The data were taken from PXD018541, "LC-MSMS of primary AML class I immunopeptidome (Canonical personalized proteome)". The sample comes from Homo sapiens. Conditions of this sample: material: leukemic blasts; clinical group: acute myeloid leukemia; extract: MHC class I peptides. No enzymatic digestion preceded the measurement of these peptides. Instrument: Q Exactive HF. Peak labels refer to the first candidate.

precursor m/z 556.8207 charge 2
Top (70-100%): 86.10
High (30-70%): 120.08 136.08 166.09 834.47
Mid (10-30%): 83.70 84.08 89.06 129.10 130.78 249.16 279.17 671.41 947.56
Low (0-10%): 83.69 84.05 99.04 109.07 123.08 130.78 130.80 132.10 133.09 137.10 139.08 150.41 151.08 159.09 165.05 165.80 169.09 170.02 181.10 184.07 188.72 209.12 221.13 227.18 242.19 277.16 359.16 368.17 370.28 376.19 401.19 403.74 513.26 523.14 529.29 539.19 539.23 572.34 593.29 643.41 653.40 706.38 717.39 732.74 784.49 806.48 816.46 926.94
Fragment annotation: 166.09 -> y1 +F, 279.17 -> y2 +I, 242.19 -> b2 +KL, 370.28 -> b3 +K, 572.34 -> b5 +DS, 671.41 -> b6 +V, 834.47 -> b7 +Y, 947.56 -> b8 +I, 653.40 -> b6-H2O, 816.46 -> b7-H2O, 643.41 -> a6, 806.48 -> a7, 249.16 -> internal YI-CO, 277.16 -> internal YI, 84.08 -> imm(K-NH3), 86.10 -> imm(L/I), 120.08 -> imm(F), 136.08 -> imm(Y)
Proposed peptides:
1. KLKDSVYIF (confidence 99%)
Elemental formula: C54H85N11O14
Mass error: -0.8 ppm
Explained intensity: 67%
Backbone bonds with an ion: 6 of 8
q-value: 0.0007
Protein: General transcription factor 3C polypeptide 5 (GTF3C5, Q9Y5Q8)
Protein positions: 387-395
Protein's organism: Homo sapiens
Neutral mass: 1111.627 Da